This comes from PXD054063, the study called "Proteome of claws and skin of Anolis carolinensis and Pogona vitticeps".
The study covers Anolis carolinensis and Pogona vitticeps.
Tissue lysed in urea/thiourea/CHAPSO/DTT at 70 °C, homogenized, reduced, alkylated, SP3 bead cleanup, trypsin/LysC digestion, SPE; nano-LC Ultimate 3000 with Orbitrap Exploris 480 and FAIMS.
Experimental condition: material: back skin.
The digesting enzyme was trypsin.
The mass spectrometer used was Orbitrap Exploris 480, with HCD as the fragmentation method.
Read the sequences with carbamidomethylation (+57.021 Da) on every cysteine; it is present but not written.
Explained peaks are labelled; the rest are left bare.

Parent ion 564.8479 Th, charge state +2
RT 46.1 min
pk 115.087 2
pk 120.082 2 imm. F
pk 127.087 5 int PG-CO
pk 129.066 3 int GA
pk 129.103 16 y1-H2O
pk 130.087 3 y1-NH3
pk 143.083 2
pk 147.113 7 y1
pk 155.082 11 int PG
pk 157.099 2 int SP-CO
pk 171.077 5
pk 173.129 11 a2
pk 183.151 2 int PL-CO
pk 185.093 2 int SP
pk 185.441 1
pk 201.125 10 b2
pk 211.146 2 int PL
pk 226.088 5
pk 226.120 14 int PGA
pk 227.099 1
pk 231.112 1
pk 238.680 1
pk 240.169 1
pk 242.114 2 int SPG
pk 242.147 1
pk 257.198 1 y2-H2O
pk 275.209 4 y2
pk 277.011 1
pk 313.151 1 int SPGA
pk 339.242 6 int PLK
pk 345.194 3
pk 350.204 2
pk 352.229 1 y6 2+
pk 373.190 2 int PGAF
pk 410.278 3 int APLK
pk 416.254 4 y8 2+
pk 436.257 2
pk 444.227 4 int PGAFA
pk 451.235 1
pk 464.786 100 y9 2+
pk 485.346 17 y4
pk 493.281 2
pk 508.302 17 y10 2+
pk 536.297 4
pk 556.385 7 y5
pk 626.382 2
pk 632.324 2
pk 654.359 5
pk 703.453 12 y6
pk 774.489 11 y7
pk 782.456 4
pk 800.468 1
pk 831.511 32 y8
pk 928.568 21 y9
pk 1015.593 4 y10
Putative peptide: ISPGAFAPLKK 99%
Formula: C54H89N13O13 | Explained intensity: 87% | Cleavages seen: 9 of 10 | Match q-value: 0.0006 | Protein: Decorin (DCN, A0A6J0S9P1) | Position in protein: 118-128 | Protein's organism: Pogona vitticeps